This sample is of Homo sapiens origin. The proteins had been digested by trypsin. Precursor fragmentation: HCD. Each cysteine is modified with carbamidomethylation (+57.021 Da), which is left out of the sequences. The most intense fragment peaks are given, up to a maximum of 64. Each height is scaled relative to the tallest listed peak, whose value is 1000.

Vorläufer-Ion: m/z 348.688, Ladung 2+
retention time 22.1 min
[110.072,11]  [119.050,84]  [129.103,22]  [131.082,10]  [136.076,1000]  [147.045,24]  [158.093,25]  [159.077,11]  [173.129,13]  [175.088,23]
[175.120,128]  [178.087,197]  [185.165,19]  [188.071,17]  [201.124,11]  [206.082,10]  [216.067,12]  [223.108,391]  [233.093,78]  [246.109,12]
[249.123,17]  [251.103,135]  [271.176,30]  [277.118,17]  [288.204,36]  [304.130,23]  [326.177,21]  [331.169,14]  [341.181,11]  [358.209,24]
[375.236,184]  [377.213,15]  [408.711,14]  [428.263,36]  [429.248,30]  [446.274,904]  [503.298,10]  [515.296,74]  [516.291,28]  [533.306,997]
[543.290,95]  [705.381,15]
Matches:
* YSASLR, 70%
* YSASIR, 30%
Leucine and isoleucine cannot be told apart here.
Ions assigned (first sequence): {"int(SA-CO)": 131.082, "imm. Y": 136.076, "y1-NH3": 158.093, "int(SA)": 159.077, "int(SL-CO)": 173.129, "y1": 175.120, "int(SL)": 201.124, "a2": 223.108, "b2-H2O": 233.093, "int(SAS)": 246.109, "b2": 251.103, "y2-NH3": 271.176, "y2": 288.204, "b3-H2O": 304.130, "y3-NH3": 358.209, "y3": 375.236, "y4-H2O": 428.263, "y4-NH3": 429.248, "y4": 446.274, "y5-H2O": 515.296, "y5": 533.306}